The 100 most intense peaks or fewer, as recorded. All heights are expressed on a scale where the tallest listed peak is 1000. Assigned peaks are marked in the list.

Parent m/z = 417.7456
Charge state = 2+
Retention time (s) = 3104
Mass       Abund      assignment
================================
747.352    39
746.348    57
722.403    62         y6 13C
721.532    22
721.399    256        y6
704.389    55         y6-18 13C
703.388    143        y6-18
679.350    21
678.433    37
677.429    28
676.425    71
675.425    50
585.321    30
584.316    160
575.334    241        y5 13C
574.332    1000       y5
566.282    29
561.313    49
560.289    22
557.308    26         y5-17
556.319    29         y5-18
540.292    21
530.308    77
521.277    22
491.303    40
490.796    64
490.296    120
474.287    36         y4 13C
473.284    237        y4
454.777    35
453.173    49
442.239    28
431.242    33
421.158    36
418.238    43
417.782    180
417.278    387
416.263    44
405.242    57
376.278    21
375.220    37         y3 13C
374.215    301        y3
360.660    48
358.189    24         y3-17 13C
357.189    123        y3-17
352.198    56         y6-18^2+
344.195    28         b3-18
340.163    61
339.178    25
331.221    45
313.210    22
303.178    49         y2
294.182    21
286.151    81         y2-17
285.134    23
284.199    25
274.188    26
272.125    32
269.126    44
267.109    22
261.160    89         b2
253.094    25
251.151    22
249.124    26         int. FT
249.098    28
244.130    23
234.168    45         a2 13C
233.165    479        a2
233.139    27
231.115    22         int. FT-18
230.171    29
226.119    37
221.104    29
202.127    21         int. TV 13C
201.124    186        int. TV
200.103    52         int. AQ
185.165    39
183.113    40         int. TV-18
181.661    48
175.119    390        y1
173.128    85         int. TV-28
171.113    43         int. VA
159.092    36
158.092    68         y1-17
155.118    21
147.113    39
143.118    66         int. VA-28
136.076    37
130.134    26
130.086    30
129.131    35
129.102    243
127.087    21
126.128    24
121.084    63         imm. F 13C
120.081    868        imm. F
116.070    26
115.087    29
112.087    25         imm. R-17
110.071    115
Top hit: LFTVAQR [confident]
Formula: C38H63N11O10; Explained intensity: 62%; Cleavages seen: 6 of 6; Measured neutral mass: 833.477 Da; Residues whose order the peaks leave open: none

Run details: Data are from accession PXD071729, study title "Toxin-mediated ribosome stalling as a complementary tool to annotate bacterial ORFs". The biological material was derived from Mycobacterium tuberculosis H37Rv. Digestion enzyme: trypsin. The peptides were measured on Orbitrap Eclipse.